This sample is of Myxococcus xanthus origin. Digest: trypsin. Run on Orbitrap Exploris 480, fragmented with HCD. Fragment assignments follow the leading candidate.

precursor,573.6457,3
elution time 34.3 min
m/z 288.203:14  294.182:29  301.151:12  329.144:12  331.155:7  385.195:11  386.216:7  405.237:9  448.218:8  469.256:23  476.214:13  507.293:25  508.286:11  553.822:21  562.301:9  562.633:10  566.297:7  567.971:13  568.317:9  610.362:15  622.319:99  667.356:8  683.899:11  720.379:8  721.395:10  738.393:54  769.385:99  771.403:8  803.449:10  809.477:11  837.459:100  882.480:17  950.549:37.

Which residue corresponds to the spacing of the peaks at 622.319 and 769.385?
The peaks are 147.066 apart, matching phenylalanine (F) with residue mass 147.068.

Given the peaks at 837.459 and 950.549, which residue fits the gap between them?
The gap equals 113.090 and corresponds to leucine or isoleucine (L/I), which has a residue mass of 113.084.

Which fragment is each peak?
| m/z | ion |
|---|---|
| 294.182 | y2 |
| 329.144 | int N(deam)GGV |
| 385.195 | y7^2 |
| 469.256 | b4 |
| 507.293 | y5 |
| 567.971 | parent-NH3^3 |
| 568.317 | y11-H2O^2 |
| 622.319 | y6 |
| 667.356 | b6 |
| 720.379 | b7-H2O |
| 738.393 | b7 |
| 769.385 | y7 |
| 837.459 | b8 |
| 882.480 | y8 |
| 950.549 | b9 |

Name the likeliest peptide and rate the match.
AFLHPTAVLFN(deam)GGVFK (98%)

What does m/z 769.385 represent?
Ion: y7. m/z: 769.385. Corresponds to the last 7 residues (FNGGVFK), charge 1+.

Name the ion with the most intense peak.
m/z 837.459 is b8: the first 8 residues (AFLHPTAV), charge 1+.

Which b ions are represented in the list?
b4, b6, b7, b8 and b9.

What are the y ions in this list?
y2, y5, y6, y7 and y8.